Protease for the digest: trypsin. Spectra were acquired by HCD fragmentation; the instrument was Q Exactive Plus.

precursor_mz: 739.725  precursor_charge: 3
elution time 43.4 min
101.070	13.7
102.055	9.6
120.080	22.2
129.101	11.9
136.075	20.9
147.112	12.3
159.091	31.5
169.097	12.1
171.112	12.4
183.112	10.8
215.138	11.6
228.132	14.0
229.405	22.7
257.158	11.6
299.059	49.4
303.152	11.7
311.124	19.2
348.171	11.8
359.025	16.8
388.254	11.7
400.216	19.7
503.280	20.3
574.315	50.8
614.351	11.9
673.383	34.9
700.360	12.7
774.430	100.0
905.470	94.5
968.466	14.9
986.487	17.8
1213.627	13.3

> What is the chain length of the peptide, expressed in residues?
Residues: 20.

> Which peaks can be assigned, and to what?
y1 +K at 147.112, y3 +LQ at 388.254, y4 +D at 503.280, y5 +A at 574.315, y6 +V at 673.383, y7 +T at 774.430, y8 +M at 905.470, b4 at 400.216, b6 +LT at 614.351, b9 +GWE at 986.487, y1-H2O at 129.101, y2-H2O at 257.158, int(VA) at 171.112, int(LT) at 215.138, int(LN) at 228.132, immonium Q at 101.070, immonium E at 102.055, immonium W at 159.091

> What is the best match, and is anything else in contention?
1. LASQLTGWELNVMTVADLQK, probability 0.99

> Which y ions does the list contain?
y1, y3, y4, y5, y6, y7 and y8.

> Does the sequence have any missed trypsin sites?
Missed sites: 0.

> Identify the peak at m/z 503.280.
The ion y4 gives the peak at m/z 503.280; it corresponds to the last 4 residues (DLQK), charge 1+.

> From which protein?
Transcription termination/antitermination protein NusA (nusA, Q9KU81), residues 327 to 346.